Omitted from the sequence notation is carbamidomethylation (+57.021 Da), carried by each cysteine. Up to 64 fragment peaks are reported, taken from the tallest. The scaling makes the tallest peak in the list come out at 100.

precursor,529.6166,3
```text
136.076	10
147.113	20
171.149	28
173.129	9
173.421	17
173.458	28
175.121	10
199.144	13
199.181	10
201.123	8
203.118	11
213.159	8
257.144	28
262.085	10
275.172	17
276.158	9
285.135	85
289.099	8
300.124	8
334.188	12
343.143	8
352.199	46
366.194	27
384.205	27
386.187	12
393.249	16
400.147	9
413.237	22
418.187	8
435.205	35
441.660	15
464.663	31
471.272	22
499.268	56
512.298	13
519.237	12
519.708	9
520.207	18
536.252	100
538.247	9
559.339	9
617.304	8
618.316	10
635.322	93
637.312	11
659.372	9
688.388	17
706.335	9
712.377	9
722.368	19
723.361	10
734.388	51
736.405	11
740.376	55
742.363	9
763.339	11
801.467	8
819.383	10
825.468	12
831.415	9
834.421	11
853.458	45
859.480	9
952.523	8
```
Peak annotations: [(147.113, "y1"), (275.172, "y2"), (435.205, "y3"), (536.252, "y4"), (635.322, "y5"), (734.388, "y6"), (352.199, "b3"), (499.268, "b4"), (740.376, "b7"), (853.458, "b8"), (952.523, "b9"), (617.304, "y5-H2O"), (334.188, "b3-H2O"), (722.368, "b7-H2O"), (471.272, "a4"), (712.377, "a7"), (825.468, "a8"), (171.149, "internal-VV-CO"), (173.129, "internal-VT-CO"), (199.144, "internal-VV"), (201.123, "internal-VT"), (213.159, "internal-IV"), (262.085, "internal-TC"), (285.135, "internal-HF"), (289.099, "internal-CQ")]
Possible identities:
#1 ITHFPSGIVVTCQK: confident
Formula: C71H115N19O20S; Calculated monoisotopic mass: 1585.8286 Da; Matched intensity: 60%; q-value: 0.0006; From protein: Peptide chain release factor 2 (prfB, D5RCA2); Location: 203-216; Neutral mass: 1585.828 Da

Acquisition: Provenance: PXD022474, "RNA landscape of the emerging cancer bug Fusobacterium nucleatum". The sample is from Fusobacterium nucleatum subsp. nucleatum ATCC 23726. Recorded for this sample: strain: ATCC 23726. Proteolysis: trypsin. Note that the data were acquired on Orbitrap Fusion with HCD fragmentation.